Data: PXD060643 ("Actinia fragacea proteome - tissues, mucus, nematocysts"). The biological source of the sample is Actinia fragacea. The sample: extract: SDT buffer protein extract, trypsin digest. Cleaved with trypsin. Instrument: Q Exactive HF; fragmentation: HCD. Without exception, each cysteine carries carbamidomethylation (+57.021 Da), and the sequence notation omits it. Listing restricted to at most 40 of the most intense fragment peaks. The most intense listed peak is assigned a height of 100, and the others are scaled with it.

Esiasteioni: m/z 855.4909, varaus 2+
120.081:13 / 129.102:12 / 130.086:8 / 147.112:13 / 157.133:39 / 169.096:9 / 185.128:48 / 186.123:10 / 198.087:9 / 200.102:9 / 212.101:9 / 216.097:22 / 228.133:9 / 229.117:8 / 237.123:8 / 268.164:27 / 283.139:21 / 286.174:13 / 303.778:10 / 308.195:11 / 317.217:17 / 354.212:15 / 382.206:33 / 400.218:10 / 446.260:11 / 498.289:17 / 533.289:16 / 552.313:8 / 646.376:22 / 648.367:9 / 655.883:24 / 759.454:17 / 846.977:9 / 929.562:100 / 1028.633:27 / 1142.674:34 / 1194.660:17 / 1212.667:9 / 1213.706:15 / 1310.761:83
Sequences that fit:
1. ALTNPANVGLLLSEGIK (0.99)
Formula: C76H132N20O24; Matched intensity: 82%; Cleavages seen: 13 of 16; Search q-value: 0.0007
Peaks accounted for: 129.102 = y1-H2O, 130.086 = y1-NH3, 147.112 = y1, 157.133 = a2, 169.096 = PA internal, 185.128 = b2, 198.087 = TN-H2O internal, 212.101 = NP internal, 216.097 = TN internal, 268.164 = b3-H2O, 283.139 = NPA internal, 286.174 = b3, 317.217 = y3, 382.206 = b4-H2O, 400.218 = b4, 446.260 = y4, 533.289 = y5, 552.313 = PANVGL internal, 646.376 = y6, 655.883 = y13^2, 759.454 = y7, 846.977 = parent-NH3^2, 929.562 = y9, 1028.633 = y10, 1142.674 = y11, 1213.706 = y12, 1310.761 = y13